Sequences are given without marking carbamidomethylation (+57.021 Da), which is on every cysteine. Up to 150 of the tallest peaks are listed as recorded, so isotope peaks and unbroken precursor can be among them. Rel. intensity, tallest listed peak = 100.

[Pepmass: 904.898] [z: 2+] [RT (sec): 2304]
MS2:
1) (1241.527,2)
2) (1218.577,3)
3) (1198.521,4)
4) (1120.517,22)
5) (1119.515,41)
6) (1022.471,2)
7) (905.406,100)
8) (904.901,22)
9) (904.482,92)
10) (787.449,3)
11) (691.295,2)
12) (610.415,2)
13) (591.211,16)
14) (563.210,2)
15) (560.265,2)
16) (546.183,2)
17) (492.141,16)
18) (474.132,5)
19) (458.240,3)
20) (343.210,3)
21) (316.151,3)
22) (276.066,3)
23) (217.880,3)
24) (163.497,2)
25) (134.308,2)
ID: DCSEVVPNTEKNCEK, probability 90%
Molecular formula: C71H117N21O30S2; Calculated monoisotopic mass: 1807.7717 Da; Intensity explained: 38%; Cleavages seen: 5 of 14; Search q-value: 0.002; Source protein: Uncharacterized protein (NEMVEDRAFT_v1g213049, A7SJ27); Residues: 255-269; Species: Nematostella vectensis; Residues whose order the peaks leave open: D1-C2, S3-E4, N8-K15
Interpreted peaks: b2 (276.07) | internal-SEV (316.15) | b4-H2O (474.13) | b4 (492.14) | y9++ (560.27) | b5 (591.21) | p++ (904.90) | y8 (1022.47) | y9 (1119.52) | y9 13C (1120.52) | y10 (1218.58)

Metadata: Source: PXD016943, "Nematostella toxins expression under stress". The specimen is from Nematostella vectensis. Conditions of this sample: material: whole polyps (3 females pooled); strain: North Carolina population; treatment: control (20 °C, normal conditions). Proteolysis was carried out with trypsin. Spectra were recorded on Q Exactive using HCD fragmentation.